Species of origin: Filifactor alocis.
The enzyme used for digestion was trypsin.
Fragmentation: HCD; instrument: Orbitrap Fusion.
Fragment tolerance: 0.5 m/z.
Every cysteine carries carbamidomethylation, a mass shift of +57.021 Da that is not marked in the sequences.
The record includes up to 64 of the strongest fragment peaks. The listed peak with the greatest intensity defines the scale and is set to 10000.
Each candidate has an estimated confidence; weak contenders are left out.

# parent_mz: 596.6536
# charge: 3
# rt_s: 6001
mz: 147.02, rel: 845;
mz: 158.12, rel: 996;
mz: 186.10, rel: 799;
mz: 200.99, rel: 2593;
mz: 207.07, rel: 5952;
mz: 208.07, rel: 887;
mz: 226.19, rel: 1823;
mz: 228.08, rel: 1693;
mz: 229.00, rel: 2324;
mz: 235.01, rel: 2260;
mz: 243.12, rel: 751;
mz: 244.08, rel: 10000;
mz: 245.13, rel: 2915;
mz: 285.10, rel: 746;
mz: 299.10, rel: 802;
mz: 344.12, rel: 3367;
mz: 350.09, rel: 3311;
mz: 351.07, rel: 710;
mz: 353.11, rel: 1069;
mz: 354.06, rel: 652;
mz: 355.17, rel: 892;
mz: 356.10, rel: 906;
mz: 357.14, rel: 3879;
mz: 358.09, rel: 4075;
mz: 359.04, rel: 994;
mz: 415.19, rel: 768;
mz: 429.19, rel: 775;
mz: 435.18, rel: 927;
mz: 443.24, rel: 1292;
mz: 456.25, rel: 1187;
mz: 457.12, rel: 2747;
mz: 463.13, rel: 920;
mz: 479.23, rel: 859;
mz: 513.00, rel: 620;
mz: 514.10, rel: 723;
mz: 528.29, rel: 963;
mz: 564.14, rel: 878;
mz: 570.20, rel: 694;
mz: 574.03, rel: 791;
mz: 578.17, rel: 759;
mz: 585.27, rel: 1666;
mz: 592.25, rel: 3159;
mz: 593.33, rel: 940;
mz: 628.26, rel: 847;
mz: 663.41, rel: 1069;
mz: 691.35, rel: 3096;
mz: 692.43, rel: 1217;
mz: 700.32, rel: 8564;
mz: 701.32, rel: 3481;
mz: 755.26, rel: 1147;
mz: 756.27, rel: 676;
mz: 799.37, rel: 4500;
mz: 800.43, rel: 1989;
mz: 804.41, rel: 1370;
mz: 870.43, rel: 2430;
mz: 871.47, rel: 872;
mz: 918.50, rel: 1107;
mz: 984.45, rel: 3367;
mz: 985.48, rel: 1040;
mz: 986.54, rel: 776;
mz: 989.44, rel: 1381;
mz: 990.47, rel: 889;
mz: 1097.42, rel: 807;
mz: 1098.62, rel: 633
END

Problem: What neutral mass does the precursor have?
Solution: It comes to 1786.939 Da, via (m/z − 1.00728) × 3.

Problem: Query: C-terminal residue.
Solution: Lysine (K).

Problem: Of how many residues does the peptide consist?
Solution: The peptide is 16 residues long.

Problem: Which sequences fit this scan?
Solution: AYDIEVLNAVDEVIPK, 0.99

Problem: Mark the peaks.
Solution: 147.02: y1, 207.07: a2, 226.19: y2-H2O, 235.01: b2, 244.08: y2, 350.09: b3, 351.07: b3 13C, 357.14: y3, 435.18: a4, 456.25: y4, 463.13: b4, 585.27: y5, 592.25: b5, 593.33: b5 13C, 663.41: y12++, 691.35: b6, 692.43: b6 13C, 700.32: y6, 701.32: y6 13C, 799.37: y7, 800.43: y7 13C, 804.41: b7, 870.43: y8, 871.47: y8 13C, 918.50: b8, 984.45: y9, 985.48: y9 13C, 989.44: b9, 990.47: b9 13C, 1097.42: y10, 1098.62: y10 13C

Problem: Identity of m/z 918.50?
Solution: That peak, m/z 918.50, is b8: the first 8 residues (AYDIEVLN), charge 1+.